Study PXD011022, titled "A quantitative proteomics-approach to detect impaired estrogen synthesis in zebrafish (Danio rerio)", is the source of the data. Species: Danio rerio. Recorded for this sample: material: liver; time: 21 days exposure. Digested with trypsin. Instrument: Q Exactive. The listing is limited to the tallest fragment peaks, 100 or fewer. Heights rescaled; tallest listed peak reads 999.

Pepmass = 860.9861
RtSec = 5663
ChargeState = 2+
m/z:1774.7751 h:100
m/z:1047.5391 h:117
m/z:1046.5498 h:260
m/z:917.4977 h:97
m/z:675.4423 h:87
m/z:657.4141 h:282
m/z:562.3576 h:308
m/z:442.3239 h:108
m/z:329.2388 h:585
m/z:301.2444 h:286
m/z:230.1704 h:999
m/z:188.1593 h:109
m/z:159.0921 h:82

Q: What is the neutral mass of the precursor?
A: It comes to 1719.958 Da, via (m/z − 1.00728) × 2.

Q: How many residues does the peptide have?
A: It has 10 residues.

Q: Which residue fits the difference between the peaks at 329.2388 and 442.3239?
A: The step is 113.0851; leucine or isoleucine (L/I) has residue mass 113.0841 and matches it.

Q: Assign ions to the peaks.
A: 562.3576 -> y2, 675.4423 -> y3, 329.2388 -> b1, 442.3239 -> b2, 657.4141 -> b4, 917.4977 -> b6, 1046.5498 -> b7, 1047.5391 -> y6-NH3, 301.2444 -> a1, 159.0921 -> W immonium, 230.1704 -> intact tag

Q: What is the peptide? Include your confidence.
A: [TMT6plex]-VISQMEEIWK[TMT6plex] (0.99)

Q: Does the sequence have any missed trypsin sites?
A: The peptide contains none.

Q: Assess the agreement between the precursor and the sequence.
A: The deviation from the calculated m/z of 860.9890 is -3.4 ppm.

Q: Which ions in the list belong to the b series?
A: b1, b2, b4, b6 and b7.

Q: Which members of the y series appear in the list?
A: y2 and y3.